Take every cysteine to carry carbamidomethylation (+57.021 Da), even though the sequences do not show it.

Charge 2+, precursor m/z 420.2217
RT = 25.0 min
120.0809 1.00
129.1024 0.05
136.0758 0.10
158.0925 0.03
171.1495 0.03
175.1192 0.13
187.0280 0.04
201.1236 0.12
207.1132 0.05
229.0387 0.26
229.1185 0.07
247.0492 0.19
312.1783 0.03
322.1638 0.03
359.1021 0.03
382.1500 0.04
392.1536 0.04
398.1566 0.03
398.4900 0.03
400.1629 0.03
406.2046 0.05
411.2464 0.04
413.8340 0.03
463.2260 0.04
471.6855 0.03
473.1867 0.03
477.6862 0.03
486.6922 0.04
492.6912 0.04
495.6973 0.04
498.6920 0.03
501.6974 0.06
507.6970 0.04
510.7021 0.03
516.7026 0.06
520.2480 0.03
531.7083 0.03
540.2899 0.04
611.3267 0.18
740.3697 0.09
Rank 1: VEAEVHR
Certainty: confident
Mods: none | Calculated mass: 838.4297 Da | Precursor mass error: -1.0 ppm | Intensity explained: 22% | Cleavages seen: 6 of 6 | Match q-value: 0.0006 | Source protein: 5'-AMP-activated protein kinase subunit gamma-1 (PRKAG1, P54619) | Observed mass: 838.429 Da | Cleavage: one end was not made by the enzyme | Order taken from the database: none
Fragment matches: y1-NH3+ 158.0925, y1+ 175.1192, a2+ 201.1236, b2+ 229.1185, y2+ 312.1783, y3+ 411.2464, y4+ 540.2899, y5+ 611.3267, y6+ 740.3697

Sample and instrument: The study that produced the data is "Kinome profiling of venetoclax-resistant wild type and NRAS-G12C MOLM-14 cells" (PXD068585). The sample derives from Homo sapiens. Sample conditions: strain: MOLM-14; material: cells; genotype: NRAS G12C; extract: multiplexed kinase inhibitor bead enrichment. The peptides come from proteins digested with trypsin. Note that the data were acquired on Q Exactive HF with HCD fragmentation.